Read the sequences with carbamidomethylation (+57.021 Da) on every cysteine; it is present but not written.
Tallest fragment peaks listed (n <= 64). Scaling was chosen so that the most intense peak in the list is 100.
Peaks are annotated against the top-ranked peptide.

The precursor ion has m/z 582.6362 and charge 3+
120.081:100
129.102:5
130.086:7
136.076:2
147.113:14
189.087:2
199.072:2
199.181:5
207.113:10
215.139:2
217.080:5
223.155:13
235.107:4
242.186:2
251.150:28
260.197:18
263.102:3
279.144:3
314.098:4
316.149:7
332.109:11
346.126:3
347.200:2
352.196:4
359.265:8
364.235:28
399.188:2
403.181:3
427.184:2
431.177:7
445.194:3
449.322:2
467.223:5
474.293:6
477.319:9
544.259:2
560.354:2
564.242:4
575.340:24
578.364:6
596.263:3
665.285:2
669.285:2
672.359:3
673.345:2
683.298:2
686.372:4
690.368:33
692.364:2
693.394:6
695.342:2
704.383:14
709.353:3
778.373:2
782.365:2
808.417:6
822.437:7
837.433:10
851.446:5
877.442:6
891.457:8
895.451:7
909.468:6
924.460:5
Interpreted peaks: no ion series assigned
Rank 1: unassigned
Observed mass: 1744.887 Da

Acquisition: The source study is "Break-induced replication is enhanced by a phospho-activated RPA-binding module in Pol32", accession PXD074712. The study covers Escherichia coli and Saccharomyces cerevisiae. Sample conditions: material: recombinant Trx-Pol32 RBM (aa 248-264) fusion protein expressed in E. coli; treatment: in vitro kinase reaction with TAP-tagged Cka2. enzyme=trypsin. MS/MS on Orbitrap Exploris 480, fragmentation by HCD.